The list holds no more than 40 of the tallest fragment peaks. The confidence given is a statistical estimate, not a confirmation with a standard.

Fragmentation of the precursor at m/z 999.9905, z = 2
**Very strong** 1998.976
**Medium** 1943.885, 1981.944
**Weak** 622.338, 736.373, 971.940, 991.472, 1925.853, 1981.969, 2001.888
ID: VTGHINNPNGTVNTSFNGR - tentative, 60%
Neutral mass: 1997.966 Da
Identified fragments:
1998.976 → precursor+
736.373 → b7+
991.472 → precursor-NH3++
622.338 → b6+

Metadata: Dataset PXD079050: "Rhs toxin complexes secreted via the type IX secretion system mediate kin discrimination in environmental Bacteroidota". The biological material was derived from Chryseobacterium nematophagum. Sample details: material: culture supernatant (secreted proteins); genotype: wild type; time: overnight culture; extract: TCA precipitation. The protease here was trypsin. Acquisition was done on timsTOF HT.